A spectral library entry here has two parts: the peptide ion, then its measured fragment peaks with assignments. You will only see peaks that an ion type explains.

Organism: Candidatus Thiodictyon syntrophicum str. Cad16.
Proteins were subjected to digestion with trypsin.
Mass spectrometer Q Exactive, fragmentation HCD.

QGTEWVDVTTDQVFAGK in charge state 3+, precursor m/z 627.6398
m/z 120.081 (I 37) <imm. F>
m/z 147.112 (I 19) <y1>
m/z 159.091 (I 92) <imm. W>
m/z 187.107 (I 21) <y2-NH3>
m/z 201.123 (I 21) <int. VT>
m/z 204.134 (I 38) <y2>
m/z 215.102 (I 19) <int. VD>
m/z 275.171 (I 44) <y3>
m/z 316.149 (I 14) <int. DVT>
m/z 422.239 (I 100) <y4>
m/z 521.309 (I 22) <y5>
m/z 584.246 (I 16) <b5-H2O>
m/z 585.230 (I 21) <b5-NH3>
m/z 602.257 (I 16) <b5>
m/z 632.341 (I 14) <y6-NH3>
m/z 649.368 (I 19) <y6>
m/z 683.311 (I 17) <b6-H2O>
m/z 764.389 (I 15) <y7>
m/z 798.344 (I 36) <b7-H2O>
m/z 816.354 (I 46) <b7>
m/z 865.438 (I 74) <y8>
m/z 966.484 (I 76) <y9>
Estimated confidence: 99%

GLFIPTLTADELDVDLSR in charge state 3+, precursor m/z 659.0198
m/z 120.081 (I 100) <imm. F>
m/z 143.118 (I 20) <a2>
m/z 171.113 (I 21) <b2>
m/z 175.119 (I 24) <y1>
m/z 181.097 (I 22) <int. PT-H2O>
m/z 199.107 (I 9) <int. PT>
m/z 201.123 (I 7) <int. LS>
m/z 262.150 (I 10) <y2>
m/z 318.181 (I 95) <b3>
m/z 375.235 (I 43) <y3>
m/z 403.272 (I 7) <a4>
m/z 431.265 (I 8) <b4>
m/z 490.261 (I 53) <y4>
m/z 589.330 (I 50) <y5>
m/z 599.298 (I 21) <int. PTLTAD>
m/z 704.357 (I 73) <y6>
m/z 817.439 (I 37) <y7>
m/z 946.481 (I 8) <y8>
m/z 1061.511 (I 32) <y9>
m/z 1132.546 (I 19) <y10>
m/z 1233.596 (I 28) <y11>
m/z 1346.677 (I 11) <y12>
Estimated confidence: 99%